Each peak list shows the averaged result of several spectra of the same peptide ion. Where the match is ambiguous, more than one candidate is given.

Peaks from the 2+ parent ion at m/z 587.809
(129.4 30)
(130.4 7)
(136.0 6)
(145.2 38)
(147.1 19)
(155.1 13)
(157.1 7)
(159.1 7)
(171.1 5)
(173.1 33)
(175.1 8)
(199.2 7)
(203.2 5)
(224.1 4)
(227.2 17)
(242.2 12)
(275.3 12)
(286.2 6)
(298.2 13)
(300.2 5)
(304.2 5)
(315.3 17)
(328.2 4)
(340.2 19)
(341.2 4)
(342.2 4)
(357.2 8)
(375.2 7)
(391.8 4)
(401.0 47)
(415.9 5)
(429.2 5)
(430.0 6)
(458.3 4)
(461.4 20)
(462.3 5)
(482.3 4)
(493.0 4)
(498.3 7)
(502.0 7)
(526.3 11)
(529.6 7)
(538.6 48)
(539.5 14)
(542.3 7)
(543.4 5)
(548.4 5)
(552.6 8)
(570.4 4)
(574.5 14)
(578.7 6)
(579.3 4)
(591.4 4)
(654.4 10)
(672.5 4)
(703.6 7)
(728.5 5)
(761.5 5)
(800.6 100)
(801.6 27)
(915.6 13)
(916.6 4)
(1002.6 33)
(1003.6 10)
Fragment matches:
| m/z | ion |
|---|---|
| 147.1 | y1 |
| 275.3 | y2 |
| 461.4 | y3 |
| 574.5 | y4 |
| 703.6 | y5 |
| 800.6 | y6 |
| 401.0 | y6++ |
| 915.6 | y7 |
| 458.3 | y7++ |
| 1002.6 | y8 |
| 502.0 | y8++ |
| 173.1 | b2 |
| 375.2 | b4 |
| 155.1 | b2-H2O |
| 242.2 | b3-H2O |
| 357.2 | b4-H2O |
| 145.2 | a2 |
| 159.1 | imm W |
| 462.3 | y3 13C |
| 801.6 | y6 13C |
| 916.6 | y7 13C |
| 1003.6 | y8 13C |
ID: ATSDPEIWKK, 99%
Order taken from the database: A1-T2

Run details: The sample is from Zea mays. MS/MS fragmentation: HCD. Fragment m/z values are accurate only to about 0.5.